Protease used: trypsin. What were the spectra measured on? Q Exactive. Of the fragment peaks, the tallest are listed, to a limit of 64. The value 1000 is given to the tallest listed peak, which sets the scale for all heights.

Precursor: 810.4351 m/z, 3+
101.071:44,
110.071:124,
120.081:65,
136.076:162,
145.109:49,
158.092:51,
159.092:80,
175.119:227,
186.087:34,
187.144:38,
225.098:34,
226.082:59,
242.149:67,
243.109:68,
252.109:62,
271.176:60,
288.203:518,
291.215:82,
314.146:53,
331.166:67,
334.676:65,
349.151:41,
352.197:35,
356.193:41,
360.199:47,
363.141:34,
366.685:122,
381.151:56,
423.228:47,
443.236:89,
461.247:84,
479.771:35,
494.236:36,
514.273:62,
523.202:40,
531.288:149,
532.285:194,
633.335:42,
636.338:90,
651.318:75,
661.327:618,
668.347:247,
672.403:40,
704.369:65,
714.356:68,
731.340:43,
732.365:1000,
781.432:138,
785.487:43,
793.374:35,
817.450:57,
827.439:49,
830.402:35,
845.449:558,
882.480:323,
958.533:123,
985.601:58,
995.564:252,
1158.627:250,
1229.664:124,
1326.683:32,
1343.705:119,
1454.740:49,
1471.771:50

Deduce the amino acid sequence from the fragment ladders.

A precursor at m/z 810.4351 with charge 3+ means a neutral mass of 2428.283 Da.

y ions in order from the C-terminus, measured from water plus a proton (19.018):
y1 175.119: +156.101 = R
y2 288.203: +113.084 = L/I
y4 531.288: +243.085 = a gap (could be D + Q, or E + N, or G + W, in either order)
y5 668.347: +137.059 = H
y6 781.432: +113.085 = L/I
y7 882.480: +101.048 = T
y8 995.564: +113.084 = L/I
y9 1158.627: +163.063 = Y
y10 1229.664: +71.037 = A
y11 1343.705: +114.041 = N
y12 1471.771: +128.066 = Q
The whole peptide (MH+) lies 957.52 above the last y ion, matching an unread stretch

Take a proton (1.007) as the start and read the b series from the N-terminus:
b ion 360.199: +359.192 = a gap (could be N + T, or Q + S, after taking off the terminal +144.10, in either order)
b ion 461.247: +101.048 = T
b ion 532.285: +71.038 = A
b ion 661.327: +129.042 = E
b ion 732.365: +71.038 = A
b ion 845.449: +113.084 = L/I
b ion 958.533: +113.084 = L/I

The steps fix {359.192}TAEALLQNAYLTLH{243.085}LR, where a mass stands for residues that they leave open. L stands for leucine or isoleucine, which have the same mass.

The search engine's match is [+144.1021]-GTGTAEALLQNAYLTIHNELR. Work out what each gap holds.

[+144.1021]-GTG accounts for the 359.192 gap (calc. 359.193).
NE accounts for the 243.085 gap (calc. 243.086).
Whole peptide: calculated 2428.283 Da, measured 2428.283.

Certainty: 99%
Peak assignments: {"101.071": "Imm-Q", "110.071": "Imm-H", "136.076": "Imm-Y", "145.109": "intact tag", "158.092": "y1-NH3", "175.119": "y1", "186.087": "int. NA", "242.149": "int. LQ", "243.109": "int. QN", "252.109": "int. HN", "271.176": "y2-NH3", "288.203": "y2", "314.146": "int. QNA", "334.676": "y5++", "349.151": "int. NAY", "352.197": "int. TIH", "356.193": "int. LQN", "360.199": "b3", "363.141": "int. HNE-H2O", "381.151": "int. HNE", "443.236": "b4-H2O", "461.247": "b4", "494.236": "int. IHNE", "514.273": "b5-H2O", "531.288": "y4", "532.285": "b5", "633.335": "a6", "651.318": "y5-NH3", "661.327": "b6", "668.347": "y5", "704.369": "a7", "714.356": "b7-H2O", "732.365": "b7", "781.432": "y6", "817.450": "a8", "827.439": "b8-H2O", "845.449": "b8", "882.480": "y7", "958.533": "b9", "995.564": "y8", "1158.627": "y9", "1229.664": "y10", "1326.683": "y11-NH3", "1343.705": "y11", "1454.740": "y12-NH3", "1471.771": "y12"}